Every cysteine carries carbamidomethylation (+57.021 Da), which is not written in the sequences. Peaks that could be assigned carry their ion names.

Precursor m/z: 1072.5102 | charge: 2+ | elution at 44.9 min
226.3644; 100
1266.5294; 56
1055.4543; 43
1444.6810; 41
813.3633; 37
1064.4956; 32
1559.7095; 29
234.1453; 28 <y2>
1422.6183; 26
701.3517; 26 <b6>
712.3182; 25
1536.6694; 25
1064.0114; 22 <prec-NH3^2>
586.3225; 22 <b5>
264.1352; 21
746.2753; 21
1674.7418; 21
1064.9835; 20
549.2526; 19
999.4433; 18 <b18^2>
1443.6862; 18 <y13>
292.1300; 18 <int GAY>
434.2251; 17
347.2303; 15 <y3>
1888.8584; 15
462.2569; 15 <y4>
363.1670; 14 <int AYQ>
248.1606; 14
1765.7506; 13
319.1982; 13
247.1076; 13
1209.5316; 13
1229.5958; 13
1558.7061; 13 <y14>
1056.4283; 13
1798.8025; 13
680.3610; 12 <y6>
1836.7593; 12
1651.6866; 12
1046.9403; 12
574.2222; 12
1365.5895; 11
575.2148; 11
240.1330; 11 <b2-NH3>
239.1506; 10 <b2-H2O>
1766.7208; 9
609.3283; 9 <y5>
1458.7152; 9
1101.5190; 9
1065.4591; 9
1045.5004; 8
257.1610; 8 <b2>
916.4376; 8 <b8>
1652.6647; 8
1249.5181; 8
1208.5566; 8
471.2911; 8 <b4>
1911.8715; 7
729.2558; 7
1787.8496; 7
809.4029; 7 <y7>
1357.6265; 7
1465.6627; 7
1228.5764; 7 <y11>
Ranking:
* KQTIDN[Deamidated]SQGAYQEAFDISK: fairly high
* KQTIDNSQ[Deamidated]GAYQEAFDISK: very low
Same sequence; the site is what is uncertain.
Chemical formula: C92H142N24O35 | Monoisotopic mass: 2143.0069 Da | Bond coverage: 12 of 18 | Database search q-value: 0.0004 | Measured neutral mass: 2143.006 Da | Order not fixed by the main ion series: K1-Q2, T3-I4, S7-Q8, G9-Q12

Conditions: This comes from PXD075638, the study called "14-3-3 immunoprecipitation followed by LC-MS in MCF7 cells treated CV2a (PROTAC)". The sample was sourced from Homo sapiens. The study tests whether a molecular glue-based PROTAC (CV2a), linking a 14-3-3/ERα stabilizer to a VHL ligand, stabilizes the 14-3-3/ERα complex in cells. MCF7 cells were treated with vehicle (DMSO) or 10 µM CV2a for 6 or 24 h, and endogenous 14-3-3 was immunoprecipitated and its interactors were profiled by label-free LC-MS/MS. Conditions of this sample: strain: MCF7; material: cells; extract: pan-14-3-3 immunoprecipitation. Proteins were cut into peptides with trypsin. These are HCD spectra acquired on Orbitrap Exploris 480.